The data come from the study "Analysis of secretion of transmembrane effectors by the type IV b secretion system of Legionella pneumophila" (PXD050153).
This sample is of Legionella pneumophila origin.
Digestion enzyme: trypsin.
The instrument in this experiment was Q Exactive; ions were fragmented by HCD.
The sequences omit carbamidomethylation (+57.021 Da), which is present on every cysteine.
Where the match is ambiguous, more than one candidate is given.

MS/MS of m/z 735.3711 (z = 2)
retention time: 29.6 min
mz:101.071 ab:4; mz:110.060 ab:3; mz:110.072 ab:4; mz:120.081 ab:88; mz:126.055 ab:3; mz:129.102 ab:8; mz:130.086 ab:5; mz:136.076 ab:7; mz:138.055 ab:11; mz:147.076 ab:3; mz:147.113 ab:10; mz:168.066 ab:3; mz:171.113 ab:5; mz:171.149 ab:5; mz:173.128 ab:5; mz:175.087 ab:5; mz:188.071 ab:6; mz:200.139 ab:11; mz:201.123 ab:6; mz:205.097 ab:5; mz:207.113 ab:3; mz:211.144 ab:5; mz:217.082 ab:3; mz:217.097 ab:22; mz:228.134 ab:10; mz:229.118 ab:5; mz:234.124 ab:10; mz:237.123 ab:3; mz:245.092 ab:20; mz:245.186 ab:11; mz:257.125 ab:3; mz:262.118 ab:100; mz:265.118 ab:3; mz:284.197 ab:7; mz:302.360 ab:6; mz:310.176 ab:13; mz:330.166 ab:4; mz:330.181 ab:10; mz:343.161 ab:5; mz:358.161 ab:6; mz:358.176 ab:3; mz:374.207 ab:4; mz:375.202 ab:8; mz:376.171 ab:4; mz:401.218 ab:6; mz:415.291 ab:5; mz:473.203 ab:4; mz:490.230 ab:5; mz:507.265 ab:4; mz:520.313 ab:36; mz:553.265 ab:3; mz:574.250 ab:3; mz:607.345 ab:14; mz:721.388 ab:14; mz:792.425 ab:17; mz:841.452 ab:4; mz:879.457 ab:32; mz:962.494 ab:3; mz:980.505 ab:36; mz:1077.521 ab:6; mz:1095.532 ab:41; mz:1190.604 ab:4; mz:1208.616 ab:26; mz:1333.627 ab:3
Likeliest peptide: FNLDTSANSPLYK, probability 99%
Mods: none | Molecular formula: C66H100N16O22 | Theoretical neutral mass: 1468.7198 Da | Precursor error: +5.3 ppm | Backbone bonds with an ion: 10 of 12 | Observed mass: 1468.728 Da | Order not fixed by the main ion series: F1-N2, P10-L11
Fragment annotation: y1 at 147.113, y2 at 310.176, y4 at 520.313, y5 at 607.345, y6 at 721.388, y7 at 792.425, y8 at 879.457, y9 at 980.505, y10 at 1095.532, y11 at 1208.616, b2 at 262.118, b3 at 375.202, b4 at 490.230, y1-H2O at 129.102, y1-NH3 at 130.086, y9-H2O at 962.494, y10-H2O at 1077.521, y11-H2O at 1190.604, b2-NH3 at 245.092, b3-NH3 at 358.176, b4-NH3 at 473.203, b5-NH3 at 574.250, a2 at 234.124, NL-CO internal at 200.139, LD-CO internal at 201.123, PL internal at 211.144, DT internal at 217.082, NL internal at 228.134, LD internal at 229.118, LDT internal at 330.166, NLD internal at 343.161, PLY internal at 374.207, immonium F at 120.081, immonium Y at 136.076